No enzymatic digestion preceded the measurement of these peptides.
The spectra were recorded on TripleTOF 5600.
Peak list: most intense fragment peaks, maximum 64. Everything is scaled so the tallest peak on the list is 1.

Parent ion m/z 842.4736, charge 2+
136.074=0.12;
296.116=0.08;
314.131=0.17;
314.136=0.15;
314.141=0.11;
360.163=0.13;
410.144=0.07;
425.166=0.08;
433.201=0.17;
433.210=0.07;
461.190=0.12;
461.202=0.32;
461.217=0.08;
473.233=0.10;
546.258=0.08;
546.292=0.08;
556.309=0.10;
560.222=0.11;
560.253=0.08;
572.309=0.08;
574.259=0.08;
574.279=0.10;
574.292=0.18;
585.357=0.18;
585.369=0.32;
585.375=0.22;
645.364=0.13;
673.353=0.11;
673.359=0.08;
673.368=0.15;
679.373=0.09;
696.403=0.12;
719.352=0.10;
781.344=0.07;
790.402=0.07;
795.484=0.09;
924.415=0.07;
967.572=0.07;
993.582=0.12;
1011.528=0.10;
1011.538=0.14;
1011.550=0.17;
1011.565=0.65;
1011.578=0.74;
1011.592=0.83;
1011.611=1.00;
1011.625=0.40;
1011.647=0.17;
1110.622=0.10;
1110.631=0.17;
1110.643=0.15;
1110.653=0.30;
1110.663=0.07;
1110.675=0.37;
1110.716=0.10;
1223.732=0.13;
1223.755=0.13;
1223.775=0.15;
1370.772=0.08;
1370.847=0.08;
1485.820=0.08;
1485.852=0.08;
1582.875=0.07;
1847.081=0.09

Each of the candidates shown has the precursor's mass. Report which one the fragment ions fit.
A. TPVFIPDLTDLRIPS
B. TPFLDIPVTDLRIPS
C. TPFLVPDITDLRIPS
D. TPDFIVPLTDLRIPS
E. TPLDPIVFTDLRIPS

TPDFIVPLTDLRIPS, choice D. b and y ions matched in the spectrum: 3 for A, 5 for B, 3 for C, 10 for D and 3 for E.

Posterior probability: 99%
Annotated peaks: 314.136 = b3; 433.210 = a4; 461.202 = b4; 473.233 = internal PDFI; 546.292 = a5; 572.309 = internal PDFIV; 574.292 = b5; 585.369 = y5; 645.364 = a6; 673.353 = b6; 696.403 = internal PLTDLR; 1011.578 = y9; 1110.653 = y10; 1223.732 = y11; 1485.820 = y13; 1582.875 = y14